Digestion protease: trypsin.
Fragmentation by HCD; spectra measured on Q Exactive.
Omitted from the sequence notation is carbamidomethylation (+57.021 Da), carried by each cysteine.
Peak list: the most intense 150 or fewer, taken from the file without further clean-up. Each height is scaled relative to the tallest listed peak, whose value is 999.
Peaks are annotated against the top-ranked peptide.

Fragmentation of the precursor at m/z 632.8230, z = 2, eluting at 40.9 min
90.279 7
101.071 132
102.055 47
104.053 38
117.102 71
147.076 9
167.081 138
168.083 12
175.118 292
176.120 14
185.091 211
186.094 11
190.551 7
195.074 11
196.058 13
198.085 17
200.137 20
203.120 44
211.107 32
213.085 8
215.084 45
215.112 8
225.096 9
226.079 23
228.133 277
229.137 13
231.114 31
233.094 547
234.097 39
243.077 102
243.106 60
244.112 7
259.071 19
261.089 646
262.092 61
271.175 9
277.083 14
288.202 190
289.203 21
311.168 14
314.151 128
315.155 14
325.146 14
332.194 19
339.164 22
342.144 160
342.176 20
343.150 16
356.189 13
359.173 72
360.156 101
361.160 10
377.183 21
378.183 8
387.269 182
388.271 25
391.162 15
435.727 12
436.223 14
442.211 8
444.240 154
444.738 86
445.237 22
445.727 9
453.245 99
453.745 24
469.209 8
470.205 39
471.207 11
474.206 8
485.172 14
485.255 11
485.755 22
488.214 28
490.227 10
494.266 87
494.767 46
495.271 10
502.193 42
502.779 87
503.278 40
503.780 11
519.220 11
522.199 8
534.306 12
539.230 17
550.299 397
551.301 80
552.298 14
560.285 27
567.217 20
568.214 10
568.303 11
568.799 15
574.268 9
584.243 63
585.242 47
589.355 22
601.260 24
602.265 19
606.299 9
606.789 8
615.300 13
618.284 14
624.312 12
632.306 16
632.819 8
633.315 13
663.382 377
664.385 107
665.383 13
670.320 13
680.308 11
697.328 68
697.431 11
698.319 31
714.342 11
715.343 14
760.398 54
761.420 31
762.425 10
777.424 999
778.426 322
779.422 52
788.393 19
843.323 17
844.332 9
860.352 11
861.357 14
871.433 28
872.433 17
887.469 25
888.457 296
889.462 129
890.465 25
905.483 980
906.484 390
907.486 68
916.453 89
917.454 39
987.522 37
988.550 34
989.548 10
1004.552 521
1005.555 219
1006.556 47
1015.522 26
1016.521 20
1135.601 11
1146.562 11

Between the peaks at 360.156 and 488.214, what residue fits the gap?
Gap 128.058: glutamine (Q), residue mass 128.059.

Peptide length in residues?
10 residues long.

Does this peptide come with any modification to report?
Yes: dioxidation on M7.

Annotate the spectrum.
101.071 = imm. Q | 102.055 = a1 | 104.053 = imm. M | 175.118 = y1 | 176.120 = y1 isotope | 200.137 = int. VQ-CO | 203.120 = int. MV-CO | 215.112 = int. QN-CO | 228.133 = int. VQ | 229.137 = int. VQ isotope | 231.114 = int. MV | 233.094 = a2 | 234.097 = a2 isotope | 243.077 = b2-H2O | 243.106 = int. QN | 244.112 = int. QN isotope | 261.089 = b2 | 262.092 = b2 isotope | 271.175 = y2-NH3 | 288.202 = y2 | 289.203 = y2 isotope | 332.194 = y5++ | 342.144 = b3-H2O | 342.176 = int. VQN | 343.150 = b3-H2O isotope | 356.189 = int. QNL | 359.173 = int. MVQ | 360.156 = b3 | 361.160 = b3 isotope | 387.269 = y3 | 388.271 = y3 isotope | 391.162 = int. NLM[+31.9898] | 453.245 = y7++ | 453.745 = y7++ isotope | 470.205 = b4-H2O | 471.207 = b4-H2O isotope | 488.214 = b4 | 490.227 = int. NLM[+31.9898]V | 494.266 = y8-NH3++ | 494.767 = y8-NH3++ isotope | 495.271 = y8-NH3++ 2nd isotope | 502.779 = y8++ | 503.278 = y8++ isotope | 503.780 = y8++ 2nd isotope | 519.220 = int. QNLM[+31.9898] | 550.299 = y4 | 551.301 = y4 isotope | 568.303 = y9++ | 584.243 = b5-H2O | 585.242 = b5-H2O isotope | 624.312 = parent-NH3++ | 632.819 = parent++ | 663.382 = y5 | 664.385 = y5 isotope | 665.383 = y5 2nd isotope | 697.328 = b6-H2O | 698.319 = b6-NH3 | 715.343 = b6 | 760.398 = y6-NH3 | 777.424 = y6 | 778.426 = y6 isotope | 779.422 = y6 2nd isotope | 860.352 = b7-H2O | 888.457 = y7-NH3 | 889.462 = y7-NH3 isotope | 890.465 = y7-NH3 2nd isotope | 905.483 = y7 | 906.484 = y7 isotope | 907.486 = y7 2nd isotope | 987.522 = y8-NH3 | 1004.552 = y8 | 1005.555 = y8 isotope | 1006.556 = y8 2nd isotope | 1135.601 = y9

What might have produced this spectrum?
EMVQNLM[+31.9898]VLR, 90%

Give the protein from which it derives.
Glucose-6-phosphate 1-dehydrogenase (G6PD, P11413), residues 206 to 215.